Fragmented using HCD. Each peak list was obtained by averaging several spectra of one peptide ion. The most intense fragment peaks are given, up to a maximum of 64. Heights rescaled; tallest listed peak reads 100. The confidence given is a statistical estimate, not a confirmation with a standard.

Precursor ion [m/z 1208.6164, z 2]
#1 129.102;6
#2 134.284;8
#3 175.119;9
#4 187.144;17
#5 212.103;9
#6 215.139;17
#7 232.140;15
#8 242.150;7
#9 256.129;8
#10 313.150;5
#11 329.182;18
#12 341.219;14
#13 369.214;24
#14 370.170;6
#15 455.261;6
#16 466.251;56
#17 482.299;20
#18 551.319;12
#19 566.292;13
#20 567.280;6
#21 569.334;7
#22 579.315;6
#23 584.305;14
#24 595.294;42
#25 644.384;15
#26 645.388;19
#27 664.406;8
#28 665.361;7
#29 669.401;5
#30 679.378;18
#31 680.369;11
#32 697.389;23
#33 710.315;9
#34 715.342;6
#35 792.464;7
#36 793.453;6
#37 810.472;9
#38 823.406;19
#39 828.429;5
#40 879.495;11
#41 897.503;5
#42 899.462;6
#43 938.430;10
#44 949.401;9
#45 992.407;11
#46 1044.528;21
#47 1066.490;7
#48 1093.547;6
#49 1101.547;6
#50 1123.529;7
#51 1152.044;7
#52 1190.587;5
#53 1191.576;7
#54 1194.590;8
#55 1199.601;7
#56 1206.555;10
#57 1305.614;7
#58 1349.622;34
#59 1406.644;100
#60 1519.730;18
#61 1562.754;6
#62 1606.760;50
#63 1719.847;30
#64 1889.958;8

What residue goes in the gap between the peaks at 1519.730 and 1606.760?
Peak-to-peak difference 87.030; matches serine (S), residue mass 87.032.

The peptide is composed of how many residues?
22 residues in total.

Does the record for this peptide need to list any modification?
Modifications to report: none.

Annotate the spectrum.
y12 1406.644 | y4 466.251 | y14 1606.760 | y5 595.294 | y11 1349.622 | y15 1719.847 | int. PTGI 369.214 | b7 697.389 | y19^2+ 1044.528 | int. PTGII 482.299 | y7 823.406 | b7-H2O 679.378 | b3 329.182 | y13 1519.730 | a2 187.144 | b2 215.139 | y2 232.140 | b6 584.305 | b6-H2O 566.292 | b9-H2O 879.495 | y8 938.430 | int. NP 212.103 | b8 810.472 | y1 175.119 | y6 710.315 | int. PTG 256.129 | y17 1889.958 | int. PTGIIS 569.334 | b8-H2O 792.464 | parent-H2O^2+ 1199.601 | y9 1066.490 | int. NPTG 370.170 | b6-NH3 567.280 | y20^2+ 1101.547 | a7 669.401 | b9 897.503 | int. NPT 313.150

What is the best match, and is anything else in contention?
TINPTGIISIGPWQDLDEPHGR (high, 99%)

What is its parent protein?
Glutathionyl-hydroquinone reductase YqjG (yqjG, P42620), residues 302 to 323.

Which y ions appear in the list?
y1, y2, y4, y5, y6, y7, y8, y9, y11, y12, y13, y14, y15, y17, y19 and y20.

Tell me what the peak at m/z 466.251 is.
The peak at m/z 466.251 is y4: the last 4 residues (PHGR), charge 1+.